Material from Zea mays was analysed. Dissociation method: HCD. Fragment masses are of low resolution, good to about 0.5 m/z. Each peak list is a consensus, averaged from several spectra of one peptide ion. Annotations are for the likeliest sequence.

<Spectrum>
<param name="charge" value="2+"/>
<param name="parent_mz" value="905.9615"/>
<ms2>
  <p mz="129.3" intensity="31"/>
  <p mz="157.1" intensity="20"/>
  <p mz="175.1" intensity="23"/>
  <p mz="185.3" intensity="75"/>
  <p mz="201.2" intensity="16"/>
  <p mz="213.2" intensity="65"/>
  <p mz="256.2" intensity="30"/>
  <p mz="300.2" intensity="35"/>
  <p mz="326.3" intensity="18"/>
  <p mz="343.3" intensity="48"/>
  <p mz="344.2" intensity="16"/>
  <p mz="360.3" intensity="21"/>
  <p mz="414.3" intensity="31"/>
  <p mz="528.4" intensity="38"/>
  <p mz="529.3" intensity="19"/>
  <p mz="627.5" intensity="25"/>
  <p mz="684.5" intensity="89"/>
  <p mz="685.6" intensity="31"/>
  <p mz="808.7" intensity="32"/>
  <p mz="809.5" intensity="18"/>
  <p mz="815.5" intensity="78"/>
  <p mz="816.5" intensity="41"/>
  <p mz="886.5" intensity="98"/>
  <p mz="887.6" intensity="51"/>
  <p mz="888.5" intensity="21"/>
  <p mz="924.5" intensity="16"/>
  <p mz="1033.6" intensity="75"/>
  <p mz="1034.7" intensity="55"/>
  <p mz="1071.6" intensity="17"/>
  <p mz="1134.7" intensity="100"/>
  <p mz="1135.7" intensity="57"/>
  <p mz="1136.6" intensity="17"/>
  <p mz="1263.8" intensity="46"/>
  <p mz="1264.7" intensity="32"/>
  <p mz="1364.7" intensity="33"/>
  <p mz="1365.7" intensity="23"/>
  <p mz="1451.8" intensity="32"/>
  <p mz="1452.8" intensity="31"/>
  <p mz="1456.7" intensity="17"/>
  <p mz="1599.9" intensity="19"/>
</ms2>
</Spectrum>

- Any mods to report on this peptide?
  Negative.

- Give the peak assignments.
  [(1134.7, "y11"), (886.5, "y9"), (684.5, "y7"), (815.5, "y8"), (185.3, "a2"), (1033.6, "y10"), (213.2, "b2"), (1135.7, "y11 13C"), (1034.7, "y10 13C"), (887.6, "y9 13C"), (343.3, "y3"), (1263.8, "y12"), (816.5, "y8 13C"), (528.4, "y5"), (1364.7, "y13"), (1264.7, "y12 13C"), (1451.8, "y14"), (1452.8, "y14 13C"), (685.6, "y7 13C"), (414.3, "y4"), (627.5, "y6"), (1365.7, "y13 13C"), (175.1, "y1"), (360.3, "b3"), (157.1, "y1-H2O"), (326.3, "y3-NH3")]

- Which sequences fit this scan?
  VLFSTETFAMGVNAPAR (near certain)